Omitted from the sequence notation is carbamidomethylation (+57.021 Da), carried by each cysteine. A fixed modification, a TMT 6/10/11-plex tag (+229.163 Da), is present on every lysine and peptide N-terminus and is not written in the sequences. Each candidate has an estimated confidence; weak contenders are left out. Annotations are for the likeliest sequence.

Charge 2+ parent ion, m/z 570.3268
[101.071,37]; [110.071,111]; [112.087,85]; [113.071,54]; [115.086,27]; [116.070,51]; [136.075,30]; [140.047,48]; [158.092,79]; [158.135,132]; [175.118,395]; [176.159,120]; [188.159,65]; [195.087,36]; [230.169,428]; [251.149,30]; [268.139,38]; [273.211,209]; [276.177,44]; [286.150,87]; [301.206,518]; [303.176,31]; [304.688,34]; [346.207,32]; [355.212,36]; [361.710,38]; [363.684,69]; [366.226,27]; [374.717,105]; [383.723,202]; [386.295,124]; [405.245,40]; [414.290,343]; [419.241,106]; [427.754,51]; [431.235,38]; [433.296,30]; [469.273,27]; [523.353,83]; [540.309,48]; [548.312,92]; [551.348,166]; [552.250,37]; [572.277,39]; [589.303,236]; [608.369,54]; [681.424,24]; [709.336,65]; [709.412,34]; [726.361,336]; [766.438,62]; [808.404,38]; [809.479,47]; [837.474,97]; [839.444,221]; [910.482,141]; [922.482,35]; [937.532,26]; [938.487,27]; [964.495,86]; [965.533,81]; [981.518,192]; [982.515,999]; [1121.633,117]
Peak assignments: y1 175.12, y2 303.18, y4 431.24, y6 589.30, y7 726.36, y7(2+) 363.68, y8 839.44, b1 301.21, b2 414.29, b3 551.35, b4 608.37, b4(2+) 304.69, b5 709.41, b5(2+) 355.21, b6 766.44, b6(2+) 383.72, b7 837.47, b7(2+) 419.24, b8 965.53, y1-NH3 158.09, y2-NH3 286.15, y6-NH3 572.28, y7-NH3 709.34, b5-H2O(2+) 346.21, b6-H2O(2+) 374.72, a1 273.21, a2 386.30, a3 523.35, a5 681.42, a7 809.48, a8 937.53, internal HG 195.09, internal IH 251.15, imm. Q 101.07, imm. H 110.07, imm. R-NH3 112.09, whole tag 230.17
Candidate: AIHGTGAQR
Match confidence: 0.99
Other possibilities: none close
Calculated mass: 1138.6410 Da; Mass error: -1.7 ppm; Backbone bonds with an ion: 8 of 8; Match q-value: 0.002; Protein: Uncharacterized protein (NEMVEDRAFT_v1g110064, A7S9M0); Precursor neutral mass: 1138.639 Da; Order taken from the database: none

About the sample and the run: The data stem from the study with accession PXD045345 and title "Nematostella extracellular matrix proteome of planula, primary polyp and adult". Derived from Nematostella vectensis. Experimental condition: material: decellularized mesoglea (extracellular matrix). The proteins underwent trypsin digestion. For these measurements the instrument was Q Exactive.